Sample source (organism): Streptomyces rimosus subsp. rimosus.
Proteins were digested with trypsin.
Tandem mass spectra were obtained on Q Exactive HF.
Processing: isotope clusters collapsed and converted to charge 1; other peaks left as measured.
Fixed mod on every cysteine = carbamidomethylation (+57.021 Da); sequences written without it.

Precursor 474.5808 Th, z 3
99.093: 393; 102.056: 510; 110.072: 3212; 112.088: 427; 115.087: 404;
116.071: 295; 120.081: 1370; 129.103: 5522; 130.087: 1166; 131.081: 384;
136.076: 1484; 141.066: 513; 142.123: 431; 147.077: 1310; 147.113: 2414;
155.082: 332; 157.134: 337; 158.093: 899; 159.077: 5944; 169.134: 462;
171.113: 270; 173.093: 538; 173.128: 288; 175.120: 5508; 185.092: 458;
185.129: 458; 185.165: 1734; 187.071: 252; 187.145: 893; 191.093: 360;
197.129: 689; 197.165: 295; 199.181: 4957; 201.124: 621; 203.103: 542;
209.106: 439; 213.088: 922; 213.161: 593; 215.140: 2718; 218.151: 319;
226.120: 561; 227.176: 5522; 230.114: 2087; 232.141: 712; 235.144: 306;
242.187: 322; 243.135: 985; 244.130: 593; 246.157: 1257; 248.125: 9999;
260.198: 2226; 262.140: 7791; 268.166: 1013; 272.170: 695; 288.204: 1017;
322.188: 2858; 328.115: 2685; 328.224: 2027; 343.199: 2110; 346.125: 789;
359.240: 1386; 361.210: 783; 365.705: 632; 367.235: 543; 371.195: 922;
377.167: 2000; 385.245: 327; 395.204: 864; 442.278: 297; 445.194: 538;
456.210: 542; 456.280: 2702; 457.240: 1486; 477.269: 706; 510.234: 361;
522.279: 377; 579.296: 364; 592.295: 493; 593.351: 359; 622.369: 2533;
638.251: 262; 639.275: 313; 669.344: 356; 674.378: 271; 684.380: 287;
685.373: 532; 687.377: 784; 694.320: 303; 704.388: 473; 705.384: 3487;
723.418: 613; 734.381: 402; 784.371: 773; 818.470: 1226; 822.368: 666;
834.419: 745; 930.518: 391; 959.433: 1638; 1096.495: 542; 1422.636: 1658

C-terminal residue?
Residue: arginine (R).

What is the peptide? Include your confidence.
{"LVLHHQDAADFR": "99%"}

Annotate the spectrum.
175.120,y1
110.072,Imm-H
322.188,y2
185.165,a2
959.433,y8
120.081,Imm-F
158.093,y1-NH3
822.368,y7
213.161,b2
1096.495,y9
112.088,Imm-R-NH3
579.296,y5
694.320,y6

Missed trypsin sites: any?
There are none.

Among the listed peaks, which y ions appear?
y1, y2, y5, y6, y7, y8 and y9.